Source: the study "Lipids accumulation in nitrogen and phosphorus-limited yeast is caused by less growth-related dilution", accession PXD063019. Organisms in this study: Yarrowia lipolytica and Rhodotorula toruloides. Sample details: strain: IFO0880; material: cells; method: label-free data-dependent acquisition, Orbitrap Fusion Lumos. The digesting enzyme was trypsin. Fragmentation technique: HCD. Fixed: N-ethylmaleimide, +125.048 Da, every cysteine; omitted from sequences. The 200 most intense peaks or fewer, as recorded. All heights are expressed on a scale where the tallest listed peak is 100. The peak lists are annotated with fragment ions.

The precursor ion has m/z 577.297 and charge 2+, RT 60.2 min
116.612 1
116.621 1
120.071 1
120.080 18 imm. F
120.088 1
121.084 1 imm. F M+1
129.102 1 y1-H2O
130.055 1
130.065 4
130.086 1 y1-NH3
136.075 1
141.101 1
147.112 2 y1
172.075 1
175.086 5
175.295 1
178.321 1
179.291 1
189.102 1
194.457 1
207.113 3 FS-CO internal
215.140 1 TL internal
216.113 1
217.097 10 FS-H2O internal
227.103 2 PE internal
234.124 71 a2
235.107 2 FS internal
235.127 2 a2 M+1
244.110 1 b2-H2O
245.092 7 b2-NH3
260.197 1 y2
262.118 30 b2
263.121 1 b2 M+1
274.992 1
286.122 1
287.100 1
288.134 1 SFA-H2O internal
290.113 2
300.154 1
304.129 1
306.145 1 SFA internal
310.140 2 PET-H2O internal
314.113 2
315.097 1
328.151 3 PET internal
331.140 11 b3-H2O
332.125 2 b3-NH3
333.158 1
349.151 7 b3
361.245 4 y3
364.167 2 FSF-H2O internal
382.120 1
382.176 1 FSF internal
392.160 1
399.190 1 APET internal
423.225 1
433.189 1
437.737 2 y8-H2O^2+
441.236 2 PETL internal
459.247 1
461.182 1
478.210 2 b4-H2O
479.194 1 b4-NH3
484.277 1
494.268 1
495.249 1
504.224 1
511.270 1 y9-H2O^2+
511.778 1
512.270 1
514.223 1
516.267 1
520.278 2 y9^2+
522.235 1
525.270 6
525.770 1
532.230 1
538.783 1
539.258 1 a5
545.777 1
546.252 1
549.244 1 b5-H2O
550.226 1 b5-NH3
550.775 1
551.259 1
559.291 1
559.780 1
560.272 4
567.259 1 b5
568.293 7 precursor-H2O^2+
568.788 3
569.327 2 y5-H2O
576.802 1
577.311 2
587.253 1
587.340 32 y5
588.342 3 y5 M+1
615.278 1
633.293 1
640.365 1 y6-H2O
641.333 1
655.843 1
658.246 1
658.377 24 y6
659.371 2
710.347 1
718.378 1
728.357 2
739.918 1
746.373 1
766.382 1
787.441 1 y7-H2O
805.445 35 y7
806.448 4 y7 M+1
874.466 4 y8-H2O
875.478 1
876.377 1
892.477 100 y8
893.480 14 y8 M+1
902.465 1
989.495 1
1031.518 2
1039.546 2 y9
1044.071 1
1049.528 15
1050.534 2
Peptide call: NFSFAPETLK, 0.99
Mods: none | Monoisotopic mass: 1152.5815 Da | Matched intensity: 82% | Backbone bonds with an ion: 8 of 9 | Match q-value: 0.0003 | Observed mass: 1152.579 Da | Order not shown by the fragments: P6-E7